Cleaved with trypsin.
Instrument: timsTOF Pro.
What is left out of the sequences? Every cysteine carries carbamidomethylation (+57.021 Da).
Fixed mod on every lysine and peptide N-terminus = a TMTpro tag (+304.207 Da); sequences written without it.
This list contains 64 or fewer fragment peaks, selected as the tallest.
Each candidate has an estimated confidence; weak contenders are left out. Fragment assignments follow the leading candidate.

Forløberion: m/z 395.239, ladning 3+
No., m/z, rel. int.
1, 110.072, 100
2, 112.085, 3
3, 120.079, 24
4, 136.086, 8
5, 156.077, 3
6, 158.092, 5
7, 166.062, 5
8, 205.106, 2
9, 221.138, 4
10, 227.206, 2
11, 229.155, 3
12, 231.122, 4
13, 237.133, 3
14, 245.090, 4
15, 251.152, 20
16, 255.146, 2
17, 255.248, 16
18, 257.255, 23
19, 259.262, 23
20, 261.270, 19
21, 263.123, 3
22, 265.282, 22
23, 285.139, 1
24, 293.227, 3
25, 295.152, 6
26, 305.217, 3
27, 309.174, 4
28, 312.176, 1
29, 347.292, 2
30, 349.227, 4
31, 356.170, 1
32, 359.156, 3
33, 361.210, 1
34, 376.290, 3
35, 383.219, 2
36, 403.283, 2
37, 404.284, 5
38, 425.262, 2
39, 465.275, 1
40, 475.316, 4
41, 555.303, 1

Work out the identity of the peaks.
110.072: immonium H
120.079: immonium F
158.092: y1-NH3
237.133: y5 3+
251.152: int(IH)
295.152: y2-NH3
305.217: intact tag
312.176: y2
356.170: int(AHF)
376.290: a1
404.284: b1
425.262: y3
475.316: b2
555.303: y4-NH3

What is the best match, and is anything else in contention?
VAHFIHR (98%)